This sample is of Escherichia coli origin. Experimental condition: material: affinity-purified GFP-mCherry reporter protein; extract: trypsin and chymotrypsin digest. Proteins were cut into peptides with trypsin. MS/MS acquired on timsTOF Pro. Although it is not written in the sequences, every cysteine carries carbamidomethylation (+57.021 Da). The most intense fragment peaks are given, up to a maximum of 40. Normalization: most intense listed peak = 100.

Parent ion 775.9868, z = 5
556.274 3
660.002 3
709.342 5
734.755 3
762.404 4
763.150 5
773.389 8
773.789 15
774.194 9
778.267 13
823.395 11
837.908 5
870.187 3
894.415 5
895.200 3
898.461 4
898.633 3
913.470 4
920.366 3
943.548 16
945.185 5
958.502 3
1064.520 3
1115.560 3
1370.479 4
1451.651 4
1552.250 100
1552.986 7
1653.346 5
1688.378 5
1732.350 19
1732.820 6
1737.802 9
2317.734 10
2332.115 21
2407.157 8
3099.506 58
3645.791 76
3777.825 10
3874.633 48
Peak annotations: 943.55 y9, 3645.79 y32, 913.47 b9, 1115.56 b11, 1732.82 b30^2
Candidates, best first:
1. VMALDGVVQTTERDEFIYHEMMTHVPLLAHGHAK: 0.60
2. something unlisted: 0.40